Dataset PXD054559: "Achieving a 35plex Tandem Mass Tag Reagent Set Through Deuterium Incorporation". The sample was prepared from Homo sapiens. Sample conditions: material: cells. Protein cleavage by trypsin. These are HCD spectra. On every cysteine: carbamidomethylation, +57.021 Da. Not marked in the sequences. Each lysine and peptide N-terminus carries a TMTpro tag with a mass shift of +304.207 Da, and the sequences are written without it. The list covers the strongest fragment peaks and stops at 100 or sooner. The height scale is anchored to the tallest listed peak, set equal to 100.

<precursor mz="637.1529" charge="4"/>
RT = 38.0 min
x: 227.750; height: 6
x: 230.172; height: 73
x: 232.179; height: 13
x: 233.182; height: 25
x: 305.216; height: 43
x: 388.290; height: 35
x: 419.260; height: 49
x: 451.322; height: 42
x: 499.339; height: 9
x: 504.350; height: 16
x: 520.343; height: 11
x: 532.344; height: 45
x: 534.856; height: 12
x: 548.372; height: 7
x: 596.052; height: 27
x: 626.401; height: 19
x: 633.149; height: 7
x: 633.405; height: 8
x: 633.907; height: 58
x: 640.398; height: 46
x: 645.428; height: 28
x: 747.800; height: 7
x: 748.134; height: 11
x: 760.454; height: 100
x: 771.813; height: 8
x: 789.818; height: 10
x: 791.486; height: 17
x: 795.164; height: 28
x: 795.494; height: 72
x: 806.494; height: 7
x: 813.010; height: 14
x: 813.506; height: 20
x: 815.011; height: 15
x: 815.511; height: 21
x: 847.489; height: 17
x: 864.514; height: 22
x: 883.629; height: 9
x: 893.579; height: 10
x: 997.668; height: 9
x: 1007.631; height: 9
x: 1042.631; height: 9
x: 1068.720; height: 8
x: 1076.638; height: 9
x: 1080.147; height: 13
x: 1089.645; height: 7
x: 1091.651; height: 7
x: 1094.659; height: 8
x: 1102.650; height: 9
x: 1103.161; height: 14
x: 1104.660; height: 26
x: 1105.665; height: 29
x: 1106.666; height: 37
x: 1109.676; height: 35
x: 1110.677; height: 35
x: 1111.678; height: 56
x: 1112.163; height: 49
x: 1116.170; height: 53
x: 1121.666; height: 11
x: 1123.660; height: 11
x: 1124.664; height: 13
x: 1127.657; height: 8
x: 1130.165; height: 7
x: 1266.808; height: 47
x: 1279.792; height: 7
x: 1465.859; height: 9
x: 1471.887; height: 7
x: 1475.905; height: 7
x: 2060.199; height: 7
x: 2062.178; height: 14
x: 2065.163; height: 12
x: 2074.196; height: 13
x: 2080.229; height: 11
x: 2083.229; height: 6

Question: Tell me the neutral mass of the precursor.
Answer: 2544.582 Da, from (m/z − 1.00728) × 4.

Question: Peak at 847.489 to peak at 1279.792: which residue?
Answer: The separation is 432.303, consistent with lysine (K) with a TMTpro tag at residue mass 432.302.

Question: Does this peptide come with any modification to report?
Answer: No modification to report.

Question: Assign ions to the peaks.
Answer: whole tag = 305.22; b1 = 419.26; y1 = 451.32; y3²⁺ = 499.34; a2 = 504.35; b2 = 532.34; y4²⁺ = 534.86; y8³⁺ = 596.05; y6²⁺ = 633.91; b6²⁺ = 640.40; b3 = 645.43; b4 = 760.45; b5 = 847.49; y2 = 883.63; y8²⁺ = 893.58; y3 = 997.67; y10²⁺ = 1007.63; y6 = 1266.81; b6 = 1279.79

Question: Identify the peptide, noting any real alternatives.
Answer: {"NILDSKPTANKK": 0.99}

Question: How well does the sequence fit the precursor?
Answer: The error is +3.1 ppm, given a calculated m/z of 637.1509.

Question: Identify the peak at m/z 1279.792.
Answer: The annotation at m/z 1279.792 is b6, which stands for the first 6 residues (NILDSK), charge 1+.

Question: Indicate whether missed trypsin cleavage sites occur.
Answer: The count is 1, after K11.

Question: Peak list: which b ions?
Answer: b1, b2, b3, b4, b5 and b6.